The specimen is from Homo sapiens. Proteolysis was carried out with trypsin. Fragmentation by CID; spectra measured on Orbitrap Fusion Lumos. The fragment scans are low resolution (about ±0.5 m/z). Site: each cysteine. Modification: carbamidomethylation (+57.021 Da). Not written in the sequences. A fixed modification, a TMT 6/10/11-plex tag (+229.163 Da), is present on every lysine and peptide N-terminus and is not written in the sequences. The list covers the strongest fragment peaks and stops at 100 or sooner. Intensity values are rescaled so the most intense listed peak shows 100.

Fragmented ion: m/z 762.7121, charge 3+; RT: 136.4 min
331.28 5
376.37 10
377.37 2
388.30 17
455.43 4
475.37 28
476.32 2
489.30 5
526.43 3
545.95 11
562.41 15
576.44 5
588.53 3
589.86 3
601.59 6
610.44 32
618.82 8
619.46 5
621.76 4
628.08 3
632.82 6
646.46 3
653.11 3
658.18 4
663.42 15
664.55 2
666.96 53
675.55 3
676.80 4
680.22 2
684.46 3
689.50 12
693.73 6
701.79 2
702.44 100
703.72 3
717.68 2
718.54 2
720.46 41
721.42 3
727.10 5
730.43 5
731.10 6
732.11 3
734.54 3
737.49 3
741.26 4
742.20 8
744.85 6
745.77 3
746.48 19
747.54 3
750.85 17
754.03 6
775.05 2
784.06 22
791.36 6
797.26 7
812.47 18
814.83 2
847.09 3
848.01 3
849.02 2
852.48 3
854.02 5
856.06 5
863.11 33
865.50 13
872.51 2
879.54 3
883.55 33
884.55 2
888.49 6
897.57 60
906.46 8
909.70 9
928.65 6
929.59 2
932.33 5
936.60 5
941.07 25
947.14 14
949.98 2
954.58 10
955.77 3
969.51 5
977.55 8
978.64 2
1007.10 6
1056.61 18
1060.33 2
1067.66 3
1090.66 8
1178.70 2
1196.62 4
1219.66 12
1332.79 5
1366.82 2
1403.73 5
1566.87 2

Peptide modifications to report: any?
No modification to report.

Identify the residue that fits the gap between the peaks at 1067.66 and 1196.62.
Subtraction gives 128.96, which matches the residue mass of glutamate (E) (129.04).

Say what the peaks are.
y4	388.30
y5	475.37
y5 isotope	476.32
b8++	545.95
y6	562.41
b9++	610.44
y7	663.42
y7 isotope	664.55
b10++	666.96
b11++	702.44
y8	720.46
y8 isotope	721.42
b12++	784.06
b13++	812.47
b14++	863.11
y9-H2O	865.50
y9	883.55
y9 isotope	884.55
b15-H2O++	897.57
b16-H2O++	941.07
y10	954.58
y10 isotope	955.77
b7	977.55
b18++	1007.10
b19++	1056.61
y11	1067.66
b8	1090.66
y12-H2O	1178.70
y12	1196.62
b9	1219.66
b10	1332.79
b11	1403.73
b12	1566.87

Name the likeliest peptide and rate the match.
TSDSGNWIEIAYGTSSGGVR, 99%

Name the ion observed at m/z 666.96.
The ion observed at m/z 666.96 is b10++. It represents the first 10 residues (TSDSGNWIEI), charge 2+.

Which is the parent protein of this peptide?
SH3KBP1-binding protein 1 (SHKBP1, Q8TBC3), residues 388 to 407.

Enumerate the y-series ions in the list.
y4, y5, y6, y7, y8, y9, y10, y11 and y12.